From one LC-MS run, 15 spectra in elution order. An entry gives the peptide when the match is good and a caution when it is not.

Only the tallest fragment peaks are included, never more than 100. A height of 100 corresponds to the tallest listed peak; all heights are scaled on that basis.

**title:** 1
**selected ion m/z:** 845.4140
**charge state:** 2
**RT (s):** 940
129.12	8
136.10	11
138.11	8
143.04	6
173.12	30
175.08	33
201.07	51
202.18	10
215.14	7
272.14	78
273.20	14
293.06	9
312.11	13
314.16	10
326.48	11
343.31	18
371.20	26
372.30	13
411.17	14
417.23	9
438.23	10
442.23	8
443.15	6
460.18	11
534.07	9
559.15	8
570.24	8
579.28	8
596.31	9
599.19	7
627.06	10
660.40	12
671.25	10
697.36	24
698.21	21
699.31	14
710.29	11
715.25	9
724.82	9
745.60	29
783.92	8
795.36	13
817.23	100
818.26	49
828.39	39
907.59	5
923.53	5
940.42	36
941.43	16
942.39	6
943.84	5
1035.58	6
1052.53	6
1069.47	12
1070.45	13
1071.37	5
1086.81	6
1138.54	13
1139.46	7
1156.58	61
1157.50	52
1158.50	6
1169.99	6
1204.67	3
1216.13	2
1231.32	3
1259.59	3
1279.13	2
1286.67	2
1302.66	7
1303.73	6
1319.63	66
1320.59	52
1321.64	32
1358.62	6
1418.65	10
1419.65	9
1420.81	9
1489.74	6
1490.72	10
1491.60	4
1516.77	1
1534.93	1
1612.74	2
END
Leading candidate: TVAVYSEQDTGQVHR [99%]
Matched intensity: 54%; Observed mass: 1688.813 Da
Assigned peaks:
  136.10 imm. Y
  173.12 a2
  175.08 y1
  201.07 b2
  272.14 b3
  312.11 y2
  371.20 b4
  411.17 y3
  579.28 y5-NH3
  596.31 y5
  660.40 y11^2+
  697.36 y6
  710.29 y12^2+
  745.60 y13^2+
  795.36 y7-NH3 or y14^2+
  923.53 y8-NH3
  940.42 y8
  941.43 y8 13C
  1052.53 y9-NH3
  1069.47 y9
  1138.54 y10-H2O
  1156.58 y10
  1157.50 y10 13C
  1302.66 y11-NH3
  1303.73 y11-NH3 13C
  1319.63 y11
  1320.59 y11 13C
  1418.65 y12
  1419.65 y12 13C
  1489.74 y13

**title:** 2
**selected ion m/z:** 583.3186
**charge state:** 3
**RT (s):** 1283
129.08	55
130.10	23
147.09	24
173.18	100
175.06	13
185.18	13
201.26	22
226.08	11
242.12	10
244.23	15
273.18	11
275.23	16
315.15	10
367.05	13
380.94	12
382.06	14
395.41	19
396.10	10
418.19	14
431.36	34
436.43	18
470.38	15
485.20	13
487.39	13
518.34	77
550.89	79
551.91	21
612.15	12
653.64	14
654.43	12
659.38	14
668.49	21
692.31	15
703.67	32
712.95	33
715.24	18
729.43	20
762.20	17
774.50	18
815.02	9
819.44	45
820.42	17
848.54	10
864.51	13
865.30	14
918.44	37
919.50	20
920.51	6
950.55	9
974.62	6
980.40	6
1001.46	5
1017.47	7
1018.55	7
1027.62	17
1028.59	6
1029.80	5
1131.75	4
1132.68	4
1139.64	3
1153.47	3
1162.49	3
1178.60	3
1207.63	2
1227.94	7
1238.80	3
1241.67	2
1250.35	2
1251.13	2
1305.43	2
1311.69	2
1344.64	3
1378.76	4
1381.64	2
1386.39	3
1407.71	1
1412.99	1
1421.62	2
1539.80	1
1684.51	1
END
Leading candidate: TVEGTENVVSSTGIVKK [50%] / TVEGTENVVSSTGLVKK [50%]
The I/L forms fit the peaks equally well.
Observed mass: 1746.934 Da
Assigned peaks for the leading candidate:
  129.08 y1-H2O
  147.09 y1
  173.18 a2
  244.23 y4^2+
  275.23 y2
  487.39 y4
  774.50 y15^2+
  815.02 y16-H2O^2+
  819.44 y8
  820.42 y8 13C
  918.44 y9
  919.50 y9 13C
  1017.47 y10
  1131.75 y11
  1344.64 y13-NH3

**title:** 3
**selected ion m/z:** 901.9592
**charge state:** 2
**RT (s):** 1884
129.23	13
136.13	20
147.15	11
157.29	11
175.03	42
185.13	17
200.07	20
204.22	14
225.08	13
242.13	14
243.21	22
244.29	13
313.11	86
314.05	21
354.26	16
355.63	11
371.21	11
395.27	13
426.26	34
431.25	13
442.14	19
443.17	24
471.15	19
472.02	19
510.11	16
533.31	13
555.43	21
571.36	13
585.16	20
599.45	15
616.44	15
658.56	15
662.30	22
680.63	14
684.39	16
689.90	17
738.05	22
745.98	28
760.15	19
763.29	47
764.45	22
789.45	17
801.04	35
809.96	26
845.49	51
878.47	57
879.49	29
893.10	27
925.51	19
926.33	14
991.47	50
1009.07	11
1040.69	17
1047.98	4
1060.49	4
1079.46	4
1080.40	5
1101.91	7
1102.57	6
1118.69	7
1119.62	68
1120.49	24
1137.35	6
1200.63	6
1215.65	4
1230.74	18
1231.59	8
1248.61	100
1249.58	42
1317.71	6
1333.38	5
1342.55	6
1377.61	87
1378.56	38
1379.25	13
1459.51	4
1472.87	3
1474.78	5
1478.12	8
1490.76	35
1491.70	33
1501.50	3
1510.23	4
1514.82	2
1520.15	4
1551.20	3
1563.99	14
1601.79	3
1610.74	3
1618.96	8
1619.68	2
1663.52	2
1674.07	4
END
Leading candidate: IAQLEEQLDTETKER [99%]
Matched intensity: 61%; Observed mass: 1801.904 Da
Assigned peaks:
  175.03 y1
  185.13 b2
  313.11 b3
  426.26 b4
  533.31 y4
  555.43 b5
  662.30 y5
  684.39 b6
  745.98 y12^2+
  763.29 y6
  764.45 y6 13C
  801.04 y13-H2O^2+
  809.96 y13^2+
  845.49 y14^2+
  878.47 y7
  879.49 y7 13C
  893.10 p-H2O^2+
  925.51 b8
  926.33 b8 13C
  991.47 y8
  1102.57 y9-NH3
  1119.62 y9
  1120.49 y9 13C
  1248.61 y10
  1249.58 y10 13C
  1377.61 y11
  1378.56 y11 13C
  1490.76 y12
  1491.70 y12 13C
  1601.79 y13-NH3
  1610.74 b14-H2O

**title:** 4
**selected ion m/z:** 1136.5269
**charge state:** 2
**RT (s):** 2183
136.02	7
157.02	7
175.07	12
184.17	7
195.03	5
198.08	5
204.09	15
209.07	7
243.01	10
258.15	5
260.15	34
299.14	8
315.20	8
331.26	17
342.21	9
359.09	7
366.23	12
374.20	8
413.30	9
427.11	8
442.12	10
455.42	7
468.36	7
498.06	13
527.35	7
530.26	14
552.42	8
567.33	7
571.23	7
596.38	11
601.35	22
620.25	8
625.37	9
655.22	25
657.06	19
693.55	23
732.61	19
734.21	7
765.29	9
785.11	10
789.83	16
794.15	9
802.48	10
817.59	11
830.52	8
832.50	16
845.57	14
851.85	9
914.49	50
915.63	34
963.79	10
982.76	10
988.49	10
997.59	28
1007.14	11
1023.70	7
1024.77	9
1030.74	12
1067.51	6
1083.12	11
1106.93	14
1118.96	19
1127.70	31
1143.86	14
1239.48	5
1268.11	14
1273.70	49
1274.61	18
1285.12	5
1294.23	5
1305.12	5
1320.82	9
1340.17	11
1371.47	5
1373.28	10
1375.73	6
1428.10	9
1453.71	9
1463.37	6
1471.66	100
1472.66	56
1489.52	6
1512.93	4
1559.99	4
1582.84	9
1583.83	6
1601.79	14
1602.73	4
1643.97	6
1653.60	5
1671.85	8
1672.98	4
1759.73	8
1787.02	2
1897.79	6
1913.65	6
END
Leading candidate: QMVAGNAEPTPETTEDAQNIR [90%]
Matched intensity: 39%; Observed mass: 2271.039 Da
Assigned peaks:
  157.02 y1-H2O
  175.07 y1
  243.01 b2-NH3
  260.15 b2
  331.26 a3
  342.21 b3-NH3
  359.09 b3
  413.30 b4-NH3
  530.26 y4
  601.35 b6 or y5
  655.22 b7-NH3
  845.57 y7
  1007.14 y19^2+
  1127.70 p-H2O^2+
  1273.70 y11
  1274.61 y11 13C
  1453.71 y13-H2O
  1471.66 y13
  1472.66 y13 13C
  1582.84 y14-H2O
  1671.85 y15 or b16

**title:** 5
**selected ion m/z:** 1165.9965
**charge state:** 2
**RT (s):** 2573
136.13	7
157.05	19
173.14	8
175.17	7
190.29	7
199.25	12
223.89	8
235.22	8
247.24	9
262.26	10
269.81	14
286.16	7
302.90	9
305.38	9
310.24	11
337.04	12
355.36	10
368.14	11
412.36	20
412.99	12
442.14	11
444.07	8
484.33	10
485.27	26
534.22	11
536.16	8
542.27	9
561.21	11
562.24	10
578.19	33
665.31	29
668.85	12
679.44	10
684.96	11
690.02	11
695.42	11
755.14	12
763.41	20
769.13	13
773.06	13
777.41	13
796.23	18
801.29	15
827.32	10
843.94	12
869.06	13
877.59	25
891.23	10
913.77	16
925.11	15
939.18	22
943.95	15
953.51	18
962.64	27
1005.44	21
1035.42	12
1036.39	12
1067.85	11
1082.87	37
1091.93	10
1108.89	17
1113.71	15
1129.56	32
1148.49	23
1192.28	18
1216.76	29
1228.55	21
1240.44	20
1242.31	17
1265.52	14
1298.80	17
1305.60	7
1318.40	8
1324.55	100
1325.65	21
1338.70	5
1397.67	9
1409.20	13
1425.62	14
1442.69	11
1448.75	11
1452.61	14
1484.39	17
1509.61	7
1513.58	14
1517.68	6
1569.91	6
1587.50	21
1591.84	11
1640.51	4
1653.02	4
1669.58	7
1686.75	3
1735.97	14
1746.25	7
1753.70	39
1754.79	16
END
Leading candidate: MGGSNMPSGSTPVSSASMMSGQSR [90%]
Matched intensity: 26%; Observed mass: 2329.978 Da
Assigned peaks:
  157.05 y1-H2O
  175.17 y1
  262.26 y2
  534.22 y5
  561.21 b6-NH3
  578.19 b6
  665.31 y6
  796.23 y7
  801.29 b9-H2O
  877.59 y18^2+
  1324.55 y13
  1325.65 y13 13C
  1425.62 y14
  1517.68 b17-H2O
  1753.70 y18
  1754.79 y18 13C

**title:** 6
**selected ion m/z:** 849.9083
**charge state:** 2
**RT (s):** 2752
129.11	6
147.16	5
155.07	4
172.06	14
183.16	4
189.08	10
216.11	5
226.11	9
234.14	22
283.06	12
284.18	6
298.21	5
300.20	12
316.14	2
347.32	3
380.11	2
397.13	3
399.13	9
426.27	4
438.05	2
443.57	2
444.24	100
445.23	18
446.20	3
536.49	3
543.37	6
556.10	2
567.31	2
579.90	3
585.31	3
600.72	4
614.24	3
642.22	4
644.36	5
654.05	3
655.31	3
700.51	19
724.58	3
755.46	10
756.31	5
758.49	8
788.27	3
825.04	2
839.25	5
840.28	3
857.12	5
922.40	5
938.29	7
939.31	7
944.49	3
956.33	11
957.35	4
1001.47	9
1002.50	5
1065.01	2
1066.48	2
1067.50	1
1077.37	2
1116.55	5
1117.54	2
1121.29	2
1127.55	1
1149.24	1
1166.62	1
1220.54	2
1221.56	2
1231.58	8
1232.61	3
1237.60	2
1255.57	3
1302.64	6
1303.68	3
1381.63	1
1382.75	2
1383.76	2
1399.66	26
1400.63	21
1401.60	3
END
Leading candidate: GNQPADDGWNTVPISK [99%]
Matched intensity: 68%; Observed mass: 1697.802 Da
Assigned peaks:
  129.11 y1-H2O
  147.16 y1
  155.07 b2-NH3
  172.06 b2
  216.11 y2-H2O
  234.14 y2
  283.06 b3-NH3
  300.20 b3
  347.32 y3
  380.11 b4-NH3
  397.13 b4
  426.27 y4-H2O
  444.24 y4
  445.23 y4 13C
  543.37 y5
  644.36 y6
  700.51 y13^2+
  755.46 y14-H2O^2+ or b8
  758.49 y7
  944.49 y8
  1001.47 y9
  1002.50 y9 13C
  1116.55 y10
  1117.54 y10 13C
  1231.58 y11
  1232.61 y11 13C
  1237.60 b12-H2O
  1255.57 b12
  1302.64 y12
  1303.68 y12 13C
  1381.63 y13-H2O
  1399.66 y13
  1400.63 y13 13C

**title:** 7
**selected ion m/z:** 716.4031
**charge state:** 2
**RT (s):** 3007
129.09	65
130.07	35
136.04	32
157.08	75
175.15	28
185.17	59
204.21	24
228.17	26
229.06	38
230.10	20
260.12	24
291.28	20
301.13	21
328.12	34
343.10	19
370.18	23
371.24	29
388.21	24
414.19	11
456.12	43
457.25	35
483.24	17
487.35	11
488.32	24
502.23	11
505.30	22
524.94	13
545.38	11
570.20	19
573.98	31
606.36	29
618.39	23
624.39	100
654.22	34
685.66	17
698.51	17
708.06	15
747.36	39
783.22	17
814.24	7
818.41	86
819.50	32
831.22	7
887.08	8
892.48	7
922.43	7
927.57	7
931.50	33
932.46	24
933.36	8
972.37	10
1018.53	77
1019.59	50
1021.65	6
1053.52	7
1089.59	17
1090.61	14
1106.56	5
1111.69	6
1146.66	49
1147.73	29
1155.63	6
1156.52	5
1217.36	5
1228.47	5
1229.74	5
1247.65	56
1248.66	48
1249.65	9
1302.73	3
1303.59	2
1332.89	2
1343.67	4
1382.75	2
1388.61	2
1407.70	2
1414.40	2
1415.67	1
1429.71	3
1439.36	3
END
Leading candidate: AITGASLAEIMAKR [99%]
Matched intensity: 56%; Observed mass: 1430.792 Da
Assigned peaks:
  157.08 a2
  175.15 y1
  185.17 b2
  343.10 b4
  414.19 b5
  483.24 b6-H2O
  487.35 y4-H2O
  488.32 y4-NH3
  505.30 y4
  545.38 y10^2+
  573.98 y11^2+
  618.39 y5
  624.39 y12^2+
  747.36 y6
  818.41 y7
  819.50 y7 13C
  927.57 b10
  931.50 y8
  932.46 y8 13C
  1018.53 y9
  1019.59 y9 13C
  1089.59 y10
  1090.61 y10 13C
  1111.69 b12-H2O
  1146.66 y11
  1147.73 y11 13C
  1247.65 y12
  1248.66 y12 13C
  1343.67 y13-NH3

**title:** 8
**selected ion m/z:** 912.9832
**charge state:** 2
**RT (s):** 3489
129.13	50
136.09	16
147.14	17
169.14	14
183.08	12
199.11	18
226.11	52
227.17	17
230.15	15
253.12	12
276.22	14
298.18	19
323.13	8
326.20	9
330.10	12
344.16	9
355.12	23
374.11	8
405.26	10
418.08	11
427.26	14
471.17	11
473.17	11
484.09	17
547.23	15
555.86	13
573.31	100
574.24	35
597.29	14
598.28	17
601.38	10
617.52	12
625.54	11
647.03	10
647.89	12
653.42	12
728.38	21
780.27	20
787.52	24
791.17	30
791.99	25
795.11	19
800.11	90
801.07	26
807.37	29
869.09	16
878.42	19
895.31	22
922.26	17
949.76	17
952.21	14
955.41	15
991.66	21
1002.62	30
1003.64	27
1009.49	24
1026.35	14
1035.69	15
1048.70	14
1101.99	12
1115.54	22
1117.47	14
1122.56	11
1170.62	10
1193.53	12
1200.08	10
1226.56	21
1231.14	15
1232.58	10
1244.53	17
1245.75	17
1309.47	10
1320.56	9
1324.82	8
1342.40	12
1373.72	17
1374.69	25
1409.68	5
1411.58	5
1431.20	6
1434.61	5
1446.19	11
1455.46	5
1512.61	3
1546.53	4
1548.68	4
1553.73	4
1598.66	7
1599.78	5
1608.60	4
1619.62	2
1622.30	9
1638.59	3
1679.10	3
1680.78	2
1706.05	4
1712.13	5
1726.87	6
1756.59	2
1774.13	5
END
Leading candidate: LLPQEELNTTLPAEEK [99%]
Matched intensity: 32%; Observed mass: 1823.952 Da
Assigned peaks:
  129.13 y1-H2O
  147.14 y1
  199.11 a2
  276.22 y2
  405.26 y3
  573.31 y5
  574.24 y5 13C
  787.52 y7
  791.17 y14-H2O^2+
  800.11 y14^2+
  1002.62 y9
  1115.54 y10
  1122.56 b10-NH3
  1244.53 y11
  1373.72 y12
  1598.66 y14
  1599.78 y14 13C
  1679.10 b15
  1712.13 y15

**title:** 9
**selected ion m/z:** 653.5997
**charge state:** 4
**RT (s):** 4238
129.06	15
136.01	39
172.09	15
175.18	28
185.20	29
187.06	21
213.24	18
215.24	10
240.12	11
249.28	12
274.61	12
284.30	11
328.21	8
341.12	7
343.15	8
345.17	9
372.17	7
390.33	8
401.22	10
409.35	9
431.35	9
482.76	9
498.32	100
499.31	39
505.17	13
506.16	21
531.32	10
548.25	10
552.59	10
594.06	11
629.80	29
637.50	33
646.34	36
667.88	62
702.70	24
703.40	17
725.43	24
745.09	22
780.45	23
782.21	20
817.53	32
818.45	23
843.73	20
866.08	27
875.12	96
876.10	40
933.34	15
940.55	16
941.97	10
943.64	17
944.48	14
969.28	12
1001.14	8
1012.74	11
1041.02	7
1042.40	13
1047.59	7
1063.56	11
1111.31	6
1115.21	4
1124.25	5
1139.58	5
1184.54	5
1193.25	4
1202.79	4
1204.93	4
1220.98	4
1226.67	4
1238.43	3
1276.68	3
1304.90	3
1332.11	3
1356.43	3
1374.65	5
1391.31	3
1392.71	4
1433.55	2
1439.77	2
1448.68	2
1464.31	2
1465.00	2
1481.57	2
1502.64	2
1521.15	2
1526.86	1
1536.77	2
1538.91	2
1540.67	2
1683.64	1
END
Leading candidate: RM(ox)EDALDNYVIRGVTHNIPLLR [90%]
Matched intensity: 38%; Observed mass: 2610.370 Da
Assigned peaks:
  129.06 a1
  136.01 imm. Y
  175.18 y1
  274.61 b4^2+
  401.22 y3
  498.32 y4
  499.31 y4 13C
  548.25 b4
  667.88 b17^3+
  725.43 y6
  875.12 b15^2+
  933.34 a8
  940.55 y16^2+
  1001.14 b17^2+
  1124.25 b9

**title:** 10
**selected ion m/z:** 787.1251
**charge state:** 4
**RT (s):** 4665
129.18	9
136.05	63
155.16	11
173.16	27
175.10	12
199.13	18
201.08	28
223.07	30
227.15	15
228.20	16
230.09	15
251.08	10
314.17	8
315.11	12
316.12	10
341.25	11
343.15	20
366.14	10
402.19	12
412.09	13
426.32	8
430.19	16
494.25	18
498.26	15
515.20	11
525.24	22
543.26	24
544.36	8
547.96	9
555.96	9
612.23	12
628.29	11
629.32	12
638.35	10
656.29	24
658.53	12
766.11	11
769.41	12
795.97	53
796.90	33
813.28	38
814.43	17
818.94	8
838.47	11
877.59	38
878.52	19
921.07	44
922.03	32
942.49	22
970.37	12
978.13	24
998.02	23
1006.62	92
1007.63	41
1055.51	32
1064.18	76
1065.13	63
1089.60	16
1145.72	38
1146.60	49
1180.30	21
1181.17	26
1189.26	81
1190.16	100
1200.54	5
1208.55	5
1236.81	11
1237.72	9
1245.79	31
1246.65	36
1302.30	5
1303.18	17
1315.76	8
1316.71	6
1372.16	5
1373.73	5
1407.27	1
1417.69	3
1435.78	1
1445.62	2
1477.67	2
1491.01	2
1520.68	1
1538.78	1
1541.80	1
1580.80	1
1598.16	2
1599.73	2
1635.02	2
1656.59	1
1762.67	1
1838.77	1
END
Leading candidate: LSDGGLLLSYDGNSYTTYMKEEVDRYR [99%]
Matched intensity: 46%; Observed mass: 3144.471 Da
Assigned peaks:
  136.05 imm. Y
  173.16 a2
  175.10 y1
  201.08 b2
  402.19 a5
  412.09 b5-H2O
  430.19 b5
  494.25 y3
  515.20 a6
  525.24 b6-H2O
  543.26 b6
  544.36 b6 13C
  547.96 y8^2+
  628.29 a7
  638.35 b7-H2O
  656.29 b7
  769.41 b8
  795.97 y12^2+
  838.47 b9-H2O
  877.59 y13^2+
  921.07 y14^2+
  978.13 y15^2+
  1006.62 y16^2+
  1064.18 y17^2+
  1145.72 y18^2+
  1189.26 y19^2+
  1208.55 y9-NH3
  1245.79 y20^2+
  1302.30 y21^2+

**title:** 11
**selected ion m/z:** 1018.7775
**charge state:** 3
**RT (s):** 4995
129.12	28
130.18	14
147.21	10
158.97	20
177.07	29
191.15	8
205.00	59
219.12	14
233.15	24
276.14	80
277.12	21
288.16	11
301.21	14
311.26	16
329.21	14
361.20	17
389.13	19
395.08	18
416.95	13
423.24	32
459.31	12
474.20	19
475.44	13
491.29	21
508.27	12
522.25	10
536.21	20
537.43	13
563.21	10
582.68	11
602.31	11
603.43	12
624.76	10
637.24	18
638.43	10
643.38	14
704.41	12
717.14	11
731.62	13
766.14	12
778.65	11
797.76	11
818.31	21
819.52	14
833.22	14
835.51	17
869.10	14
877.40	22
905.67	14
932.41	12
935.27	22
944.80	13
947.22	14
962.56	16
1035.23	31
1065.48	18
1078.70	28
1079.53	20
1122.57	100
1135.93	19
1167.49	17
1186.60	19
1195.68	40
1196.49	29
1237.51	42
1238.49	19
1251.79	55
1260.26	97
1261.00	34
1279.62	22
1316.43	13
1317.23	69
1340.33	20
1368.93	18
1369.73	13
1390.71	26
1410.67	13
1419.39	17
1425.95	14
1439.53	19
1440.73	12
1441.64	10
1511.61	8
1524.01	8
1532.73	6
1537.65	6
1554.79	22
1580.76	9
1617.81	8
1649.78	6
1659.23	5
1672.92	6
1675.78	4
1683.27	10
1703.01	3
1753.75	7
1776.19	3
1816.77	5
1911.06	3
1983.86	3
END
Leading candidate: GFAFIEFSSAEDAKDAMDSCNNTEIEGR [99%]
Matched intensity: 44%; Observed mass: 3053.311 Da
Assigned peaks:
  177.07 a2
  205.00 b2
  276.14 b3
  361.20 y3
  423.24 b4
  474.20 y4
  508.27 a5
  536.21 b5
  603.43 y5
  704.41 y6
  818.31 y7
  877.40 y16^2+
  932.41 y8
  935.27 y17^2+
  1035.23 y19^2+ or y9
  1078.70 y20^2+
  1122.57 y10
  1186.60 b11
  1195.68 y22^2+
  1237.51 y11
  1238.49 y11 13C
  1260.26 y23^2+
  1316.43 y24^2+
  1425.95 y26^2+
  1439.53 y13
  1537.65 y14-NH3
  1554.79 y14
  1753.75 y16

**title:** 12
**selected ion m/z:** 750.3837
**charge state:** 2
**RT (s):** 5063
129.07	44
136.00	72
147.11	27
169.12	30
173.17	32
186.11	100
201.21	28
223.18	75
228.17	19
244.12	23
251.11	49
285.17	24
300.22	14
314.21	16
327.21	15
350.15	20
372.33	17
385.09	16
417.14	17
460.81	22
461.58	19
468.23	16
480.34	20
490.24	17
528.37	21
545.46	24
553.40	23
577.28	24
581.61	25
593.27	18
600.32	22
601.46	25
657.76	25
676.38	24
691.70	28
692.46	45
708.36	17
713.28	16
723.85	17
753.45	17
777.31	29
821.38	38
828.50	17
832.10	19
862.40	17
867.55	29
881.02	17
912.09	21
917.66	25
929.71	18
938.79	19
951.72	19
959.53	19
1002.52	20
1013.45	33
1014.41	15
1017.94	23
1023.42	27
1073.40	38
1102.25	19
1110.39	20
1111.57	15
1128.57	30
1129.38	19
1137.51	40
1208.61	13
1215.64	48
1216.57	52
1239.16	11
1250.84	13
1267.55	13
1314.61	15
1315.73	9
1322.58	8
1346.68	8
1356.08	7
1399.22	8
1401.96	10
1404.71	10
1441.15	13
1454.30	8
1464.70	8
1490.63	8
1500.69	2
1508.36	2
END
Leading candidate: ANVSDFLAEMFKK [98%]
Matched intensity: 24%; Observed mass: 1498.753 Da
Assigned peaks:
  129.07 y1-H2O
  147.11 y1
  169.12 b2-NH3
  186.11 b2
  285.17 b3
  372.33 b4
  553.40 y4
  753.45 y6
  1013.45 y8
  1014.41 y8 13C
  1128.57 y9
  1129.38 y9 13C
  1208.61 b11-NH3
  1215.64 y10
  1314.61 y11
  1315.73 y11 13C

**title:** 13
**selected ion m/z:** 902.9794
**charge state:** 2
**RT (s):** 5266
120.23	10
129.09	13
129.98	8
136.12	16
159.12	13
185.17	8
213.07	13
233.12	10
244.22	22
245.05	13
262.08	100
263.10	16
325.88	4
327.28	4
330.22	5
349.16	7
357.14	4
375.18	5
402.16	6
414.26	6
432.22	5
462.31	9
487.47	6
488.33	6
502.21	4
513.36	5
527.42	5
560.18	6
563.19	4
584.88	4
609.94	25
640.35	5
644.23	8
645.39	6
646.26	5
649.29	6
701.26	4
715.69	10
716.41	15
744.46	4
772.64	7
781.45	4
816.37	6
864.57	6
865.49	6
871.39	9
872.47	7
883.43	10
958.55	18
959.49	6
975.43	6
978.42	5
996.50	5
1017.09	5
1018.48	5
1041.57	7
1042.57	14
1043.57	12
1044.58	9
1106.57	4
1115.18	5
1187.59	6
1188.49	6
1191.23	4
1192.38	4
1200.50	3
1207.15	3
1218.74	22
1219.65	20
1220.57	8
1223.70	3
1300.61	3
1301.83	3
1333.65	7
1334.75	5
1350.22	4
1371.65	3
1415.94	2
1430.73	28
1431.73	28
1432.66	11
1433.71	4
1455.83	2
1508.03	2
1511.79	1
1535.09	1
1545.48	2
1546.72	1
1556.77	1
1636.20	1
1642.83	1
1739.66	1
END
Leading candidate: FNIPDPYSGSTLVGLPK [99%]
Matched intensity: 46%; Observed mass: 1803.944 Da
Assigned peaks:
  129.09 y1-H2O
  136.12 imm. Y
  244.22 y2
  262.08 b2
  375.18 b3
  414.26 y4
  513.36 y5
  609.94 y12^2+
  715.69 y14^2+
  871.39 y9
  958.55 y10
  959.49 y10 13C
  1218.74 y12
  1219.65 y12 13C
  1333.65 y13
  1334.75 y13 13C
  1430.73 y14
  1431.73 b14-NH3
  1432.66 b14-NH3 13C

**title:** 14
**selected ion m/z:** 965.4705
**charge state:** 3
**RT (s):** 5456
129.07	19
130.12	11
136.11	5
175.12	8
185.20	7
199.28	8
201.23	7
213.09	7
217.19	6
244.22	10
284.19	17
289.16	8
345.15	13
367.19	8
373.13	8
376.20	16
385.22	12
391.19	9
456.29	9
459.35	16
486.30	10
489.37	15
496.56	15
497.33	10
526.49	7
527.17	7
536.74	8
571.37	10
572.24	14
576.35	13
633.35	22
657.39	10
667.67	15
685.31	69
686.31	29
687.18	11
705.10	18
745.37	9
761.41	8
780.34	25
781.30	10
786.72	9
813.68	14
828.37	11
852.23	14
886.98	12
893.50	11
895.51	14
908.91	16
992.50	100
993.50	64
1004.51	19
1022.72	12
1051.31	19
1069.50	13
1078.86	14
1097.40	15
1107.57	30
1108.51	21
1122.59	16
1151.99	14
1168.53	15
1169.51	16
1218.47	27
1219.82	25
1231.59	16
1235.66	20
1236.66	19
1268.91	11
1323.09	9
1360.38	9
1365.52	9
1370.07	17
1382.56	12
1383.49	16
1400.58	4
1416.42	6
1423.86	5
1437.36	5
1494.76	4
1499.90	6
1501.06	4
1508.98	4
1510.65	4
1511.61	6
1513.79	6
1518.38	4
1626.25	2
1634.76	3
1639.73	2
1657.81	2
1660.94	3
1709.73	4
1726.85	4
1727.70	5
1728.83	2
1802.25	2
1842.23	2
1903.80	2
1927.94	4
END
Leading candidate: KASGDLIPWTVSEQFQDPDFGSLSGGR [99%]
Matched intensity: 49%; Observed mass: 2893.390 Da
Assigned peaks:
  175.12 y1
  289.16 y3
  376.20 y4
  459.35 b5
  489.37 y5
  572.24 b6
  576.35 y6
  633.35 y7
  657.39 a7
  685.31 b7
  686.31 b7 13C
  780.34 y8
  781.30 y8 13C
  895.51 y9
  992.50 y10
  993.50 y10 13C
  1069.50 b10
  1107.57 y11
  1108.51 y11 13C
  1122.59 b20-H2O^2+
  1168.53 b11
  1218.47 y22^2+ or y12-NH3
  1235.66 y12
  1236.66 y12 13C
  1382.56 y13
  1383.49 y26^2+
  1494.76 b14-H2O
  1510.65 y14
  1639.73 y15
  1709.73 y16-NH3
  1726.85 y16

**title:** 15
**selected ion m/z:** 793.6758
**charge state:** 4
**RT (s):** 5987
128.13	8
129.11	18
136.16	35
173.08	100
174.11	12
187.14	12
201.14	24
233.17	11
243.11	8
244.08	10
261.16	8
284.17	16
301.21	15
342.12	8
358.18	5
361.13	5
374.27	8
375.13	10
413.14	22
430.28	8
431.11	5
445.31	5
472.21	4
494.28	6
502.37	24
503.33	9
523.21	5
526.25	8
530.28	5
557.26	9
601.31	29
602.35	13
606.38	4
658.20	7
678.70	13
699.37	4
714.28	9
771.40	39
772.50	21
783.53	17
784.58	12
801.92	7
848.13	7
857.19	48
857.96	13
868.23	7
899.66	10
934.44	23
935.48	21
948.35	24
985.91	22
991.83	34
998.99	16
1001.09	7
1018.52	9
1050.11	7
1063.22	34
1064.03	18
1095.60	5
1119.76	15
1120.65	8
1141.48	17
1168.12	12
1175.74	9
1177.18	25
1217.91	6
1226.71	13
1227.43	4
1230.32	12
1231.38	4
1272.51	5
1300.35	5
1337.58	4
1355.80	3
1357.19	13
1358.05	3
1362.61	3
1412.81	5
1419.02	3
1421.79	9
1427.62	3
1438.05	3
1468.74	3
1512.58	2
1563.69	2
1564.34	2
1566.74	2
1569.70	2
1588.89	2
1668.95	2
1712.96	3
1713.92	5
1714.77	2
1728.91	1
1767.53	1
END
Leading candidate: KTLDVTVEKPEDPLFPADELYGIVGANLK [95%]
Matched intensity: 39%; Observed mass: 3170.674 Da
Assigned peaks:
  129.11 y1-H2O
  136.16 imm. Y
  243.11 y2-NH3
  301.21 y6^2+
  374.27 y3
  430.28 a4
  445.31 y4
  502.37 y5
  503.33 y5 13C
  557.26 b5
  601.31 y6
  602.35 y6 13C
  658.20 b6
  678.70 b12^2+
  714.28 y7
  771.40 y8
  772.50 y8 13C
  783.53 b14^2+
  848.13 b15-H2O^2+
  857.19 b15^2+
  934.44 y9
  998.99 b18^2+
  1063.22 b19^2+
  1119.76 b20^2+
  1337.58 b12-H2O
  1362.61 y13
  1712.96 b15

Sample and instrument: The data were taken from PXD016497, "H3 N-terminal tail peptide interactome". organism=Xenopus laevis. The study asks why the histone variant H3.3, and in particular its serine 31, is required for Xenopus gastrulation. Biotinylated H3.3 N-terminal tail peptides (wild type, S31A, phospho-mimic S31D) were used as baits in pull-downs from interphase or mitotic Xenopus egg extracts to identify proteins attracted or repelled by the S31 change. Experimental condition: material: egg extract; extract: biotinylated H3.3 N-terminal tail peptide pull-down, streptavidin beads. The peptides come from proteins digested with trypsin. The peptide ions were fragmented by HCD; the mass spectrometer was Orbitrap Fusion. Fragment m/z values are accurate only to about 0.5.